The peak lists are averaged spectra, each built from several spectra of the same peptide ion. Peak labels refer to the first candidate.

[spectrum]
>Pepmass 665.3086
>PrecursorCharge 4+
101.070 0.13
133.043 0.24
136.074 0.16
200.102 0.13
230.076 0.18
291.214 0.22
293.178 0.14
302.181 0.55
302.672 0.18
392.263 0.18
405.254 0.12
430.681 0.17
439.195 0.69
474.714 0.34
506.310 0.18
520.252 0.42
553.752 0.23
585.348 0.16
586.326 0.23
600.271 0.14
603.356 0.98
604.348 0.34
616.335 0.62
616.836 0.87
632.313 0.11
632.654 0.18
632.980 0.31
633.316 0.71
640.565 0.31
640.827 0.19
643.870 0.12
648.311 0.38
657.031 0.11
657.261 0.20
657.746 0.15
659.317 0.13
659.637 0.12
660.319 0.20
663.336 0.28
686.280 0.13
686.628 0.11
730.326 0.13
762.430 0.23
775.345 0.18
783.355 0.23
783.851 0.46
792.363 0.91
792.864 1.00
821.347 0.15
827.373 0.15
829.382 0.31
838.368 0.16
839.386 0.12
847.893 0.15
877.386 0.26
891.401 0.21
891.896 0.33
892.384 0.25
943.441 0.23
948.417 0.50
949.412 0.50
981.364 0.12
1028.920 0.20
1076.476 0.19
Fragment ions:
mz,ion
603.356,y(4)
302.181,y(4)(2+)
949.412,b(7) isotope
948.417,b(7)
520.252,b(3)
648.311,b(4)
891.896,b(14)(2+) isotope
877.386,b(6)
892.384,b(14)(2+) 2nd isotope
133.043,imm C(cam)
586.326,y(4)-NH3
783.355,y(12)-NH3(2+)
291.214,y(1)
891.401,b(14)(2+)
1076.476,b(8)
392.263,y(2)
506.310,y(3)
585.348,y(4)-H2O
293.178,y(4)-H2O(2+)
101.070,imm Q
Top candidate: [iTRAQ4plex]-M[Oxidation]DIQNDAQPNHDLENC[Carbamidomethyl]PNTK[iTRAQ4plex] [99%]
Modified residues: an iTRAQ 4-plex tag on the N-terminus, oxidation on M1, carbamidomethylation on C16 and an iTRAQ 4-plex tag on K20 | Calculated mass: 2657.2053 Da | Bonds covered: 10 of 19

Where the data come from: This one is from Plasmodium falciparum. Fragment ions were generated by HCD.